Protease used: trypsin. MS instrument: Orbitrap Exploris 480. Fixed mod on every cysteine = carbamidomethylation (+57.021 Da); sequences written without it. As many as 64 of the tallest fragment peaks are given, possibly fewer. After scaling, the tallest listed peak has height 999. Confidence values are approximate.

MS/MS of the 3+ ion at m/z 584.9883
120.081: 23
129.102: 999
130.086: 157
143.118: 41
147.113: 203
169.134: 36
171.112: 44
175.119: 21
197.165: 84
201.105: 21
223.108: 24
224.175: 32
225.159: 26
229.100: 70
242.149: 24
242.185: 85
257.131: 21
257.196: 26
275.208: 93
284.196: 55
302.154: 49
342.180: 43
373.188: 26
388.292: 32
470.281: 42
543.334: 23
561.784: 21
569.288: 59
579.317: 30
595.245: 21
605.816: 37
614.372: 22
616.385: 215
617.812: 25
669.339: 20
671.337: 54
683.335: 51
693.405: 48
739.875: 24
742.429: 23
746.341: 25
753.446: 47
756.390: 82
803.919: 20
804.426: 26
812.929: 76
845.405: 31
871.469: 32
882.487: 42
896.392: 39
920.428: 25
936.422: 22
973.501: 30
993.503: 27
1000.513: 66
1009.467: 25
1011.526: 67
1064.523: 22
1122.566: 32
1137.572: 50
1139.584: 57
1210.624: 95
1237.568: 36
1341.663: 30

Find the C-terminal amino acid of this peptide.
K = lysine.

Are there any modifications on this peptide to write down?
No modification to report.

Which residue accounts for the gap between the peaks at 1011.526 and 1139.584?
The gap is 128.058, which matches glutamine (Q), residue mass 128.059.

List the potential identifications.
KLGLMAQEEHPMIKK (0.99)

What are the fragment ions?
y1-H2O at 129.102 | y1-NH3 at 130.086 | int(LG-CO) at 143.118 | y1 at 147.113 | int(LG) at 171.112 | int(PM-CO) at 201.105 | b2-H2O at 224.175 | b2-NH3 at 225.159 | int(PM) at 229.100 | b2 at 242.185 | y2-H2O at 257.196 | y2 at 275.208 | int(LGL) at 284.196 | int(GLM) at 302.154 | int(GLMA) at 373.188 | y3 at 388.292 | int(PMIK) at 470.281 | b5 at 543.334 | y9-NH3^2 at 561.784 | b10^2 at 569.288 | prec-NH3^3 at 579.317 | y10^2 at 605.816 | b6 at 614.372 | y5 at 616.385 | b11^2 at 617.812 | y11^2 at 671.337 | b12^2 at 683.335 | b13^2 at 739.875 | b7 at 742.429 | y6 at 753.446 | y13^2 at 756.390 | b14^2 at 803.919 | y14-NH3^2 at 804.426 | y14^2 at 812.929 | b8 at 871.469 | y7 at 882.487 | b9 at 1000.513 | y8 at 1011.526 | y9-NH3 at 1122.566 | b10 at 1137.572 | y9 at 1139.584 | y10 at 1210.624 | y11 at 1341.663

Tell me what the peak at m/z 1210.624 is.
m/z 1210.624 is labelled y10, which refers to the last 10 residues (AQEEHPMIKK), charge 1+.

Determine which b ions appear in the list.
b2, b5, b6, b7, b8, b9, b10, b11, b12, b13 and b14.

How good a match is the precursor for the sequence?
Compared with the calculated m/z (584.9882), the error amounts to +0.2 ppm.

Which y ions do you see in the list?
y1, y2, y3, y5, y6, y7, y8, y9, y10, y11, y13 and y14.